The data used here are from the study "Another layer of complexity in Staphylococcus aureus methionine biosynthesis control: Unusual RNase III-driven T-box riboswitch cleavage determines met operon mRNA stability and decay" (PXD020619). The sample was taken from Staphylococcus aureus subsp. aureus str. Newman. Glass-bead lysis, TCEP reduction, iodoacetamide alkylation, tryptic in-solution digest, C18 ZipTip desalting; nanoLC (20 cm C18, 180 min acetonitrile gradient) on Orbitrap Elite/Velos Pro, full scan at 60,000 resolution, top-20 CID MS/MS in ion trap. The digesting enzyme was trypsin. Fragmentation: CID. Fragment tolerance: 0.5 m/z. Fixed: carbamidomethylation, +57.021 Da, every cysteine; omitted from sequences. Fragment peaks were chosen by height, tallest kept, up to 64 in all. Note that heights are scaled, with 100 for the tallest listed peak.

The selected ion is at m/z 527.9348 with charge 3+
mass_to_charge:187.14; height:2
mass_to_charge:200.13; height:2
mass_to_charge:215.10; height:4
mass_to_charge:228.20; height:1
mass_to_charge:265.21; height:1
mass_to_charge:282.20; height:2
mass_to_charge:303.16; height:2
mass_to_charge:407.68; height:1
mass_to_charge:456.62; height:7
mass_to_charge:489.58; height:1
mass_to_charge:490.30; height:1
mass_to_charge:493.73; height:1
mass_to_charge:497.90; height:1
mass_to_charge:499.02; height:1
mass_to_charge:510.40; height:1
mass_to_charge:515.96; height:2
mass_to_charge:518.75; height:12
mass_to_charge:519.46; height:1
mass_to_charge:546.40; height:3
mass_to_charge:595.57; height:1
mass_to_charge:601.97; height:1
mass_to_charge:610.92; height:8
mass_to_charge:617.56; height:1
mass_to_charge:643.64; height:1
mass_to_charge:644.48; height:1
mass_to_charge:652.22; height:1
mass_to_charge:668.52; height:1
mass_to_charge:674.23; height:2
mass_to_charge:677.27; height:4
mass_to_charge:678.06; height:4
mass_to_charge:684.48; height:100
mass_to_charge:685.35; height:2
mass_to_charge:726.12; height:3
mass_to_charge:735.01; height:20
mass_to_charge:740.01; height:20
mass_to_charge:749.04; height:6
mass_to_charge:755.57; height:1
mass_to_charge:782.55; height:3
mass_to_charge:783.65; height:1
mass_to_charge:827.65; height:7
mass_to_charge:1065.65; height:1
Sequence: LTFENYGLDPEKR
Reliability: 99%
Modifications: none
Chemical formula: C71H108N18O23
Precursor mass error: -0.6 ppm
Cleavages seen: 5 of 12
Protein match: Transketolase (tkt, P66962)
Species: Staphylococcus aureus
Observed mass: 1580.783 Da
Stretches of unproven order: N5-E11, K12-R13
Annotated peaks:
684.48 y11++
735.01 y12++
610.92 y10++
456.62 y11+++
215.10 b2
546.40 y9++
303.16 y2